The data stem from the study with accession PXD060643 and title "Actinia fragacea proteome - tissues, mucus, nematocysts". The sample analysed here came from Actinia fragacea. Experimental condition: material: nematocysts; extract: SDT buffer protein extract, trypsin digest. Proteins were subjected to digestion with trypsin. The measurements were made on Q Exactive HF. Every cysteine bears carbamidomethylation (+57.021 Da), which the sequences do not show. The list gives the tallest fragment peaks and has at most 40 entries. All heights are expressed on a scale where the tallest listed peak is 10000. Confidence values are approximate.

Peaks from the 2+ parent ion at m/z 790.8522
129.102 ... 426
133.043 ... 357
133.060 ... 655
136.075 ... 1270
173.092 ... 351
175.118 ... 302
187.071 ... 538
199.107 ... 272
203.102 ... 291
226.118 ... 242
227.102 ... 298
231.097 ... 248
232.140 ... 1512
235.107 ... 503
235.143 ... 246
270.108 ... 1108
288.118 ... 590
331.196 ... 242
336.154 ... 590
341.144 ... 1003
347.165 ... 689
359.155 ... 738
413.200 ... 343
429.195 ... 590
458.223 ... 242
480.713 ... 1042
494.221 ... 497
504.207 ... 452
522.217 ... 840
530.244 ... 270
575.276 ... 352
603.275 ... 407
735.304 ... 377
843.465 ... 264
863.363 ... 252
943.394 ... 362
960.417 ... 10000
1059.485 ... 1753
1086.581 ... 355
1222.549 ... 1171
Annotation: 175.118: y1; 232.140: y2; 347.165: y3; 575.276: y5; 735.304: y6; 863.363: y7; 960.417: y8; 480.713: y8 2+; 1059.485: y9; 530.244: y9 2+; 1222.549: y10; 187.071: b2; 288.118: b3; 359.155: b4; 522.217: b5; 943.394: y8-NH3; 270.108: b3-H2O; 341.144: b4-H2O; 504.207: b5-H2O; 603.275: b6-H2O; 494.221: a5; 173.092: internal TA; 203.102: internal ET-CO; 226.118: internal PQ; 231.097: internal ET; 235.107: internal AY; 336.154: internal TAY; 133.043: imm C(cam); 136.075: imm Y
Peptide call: GETAYVPQCLDDGR
Assignment confidence: very high
Theoretical neutral mass: 1579.6937 Da; Explained intensity: 88%; Protein: Uncharacterized protein LOC116307005 (LOC116307005, A0A6P8J4T9); Position in protein: 3663-3676; Precursor neutral mass: 1579.690 Da